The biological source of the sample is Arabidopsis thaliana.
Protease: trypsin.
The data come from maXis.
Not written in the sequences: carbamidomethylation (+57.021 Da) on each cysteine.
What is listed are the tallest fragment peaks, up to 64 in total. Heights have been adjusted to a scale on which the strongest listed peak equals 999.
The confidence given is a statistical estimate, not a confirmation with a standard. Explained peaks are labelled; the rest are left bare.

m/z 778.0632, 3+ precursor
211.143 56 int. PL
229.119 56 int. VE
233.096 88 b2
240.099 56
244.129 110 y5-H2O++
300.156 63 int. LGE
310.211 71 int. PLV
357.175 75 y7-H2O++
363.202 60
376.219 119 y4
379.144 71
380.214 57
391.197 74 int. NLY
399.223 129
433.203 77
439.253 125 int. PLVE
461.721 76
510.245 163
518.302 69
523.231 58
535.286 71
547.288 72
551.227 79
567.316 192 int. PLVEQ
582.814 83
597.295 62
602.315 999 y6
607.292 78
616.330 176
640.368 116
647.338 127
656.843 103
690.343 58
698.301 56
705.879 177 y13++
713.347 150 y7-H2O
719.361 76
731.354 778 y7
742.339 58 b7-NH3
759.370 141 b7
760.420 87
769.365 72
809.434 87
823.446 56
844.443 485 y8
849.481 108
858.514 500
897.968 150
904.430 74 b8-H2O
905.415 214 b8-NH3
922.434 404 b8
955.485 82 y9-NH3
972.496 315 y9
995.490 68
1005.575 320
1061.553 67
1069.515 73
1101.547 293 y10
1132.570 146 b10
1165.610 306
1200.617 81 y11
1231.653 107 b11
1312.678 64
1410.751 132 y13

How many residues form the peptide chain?
Its length is 21 residues.

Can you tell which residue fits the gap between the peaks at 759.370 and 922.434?
The spacing comes out at 163.064. That corresponds to tyrosine (Y), residue mass 163.063.

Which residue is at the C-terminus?
That is lysine (K).

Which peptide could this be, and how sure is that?
TMLGENLYPLVEQLEPESAAK
Est. probability: 99%

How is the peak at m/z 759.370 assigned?
That peak, m/z 759.370, is b7: the first 7 residues (TMLGENL), charge 1+.

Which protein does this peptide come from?
Polyadenylate-binding protein 8 (PAB8, Q9FXA2), residues 591 to 611 (shared; other genes: 3).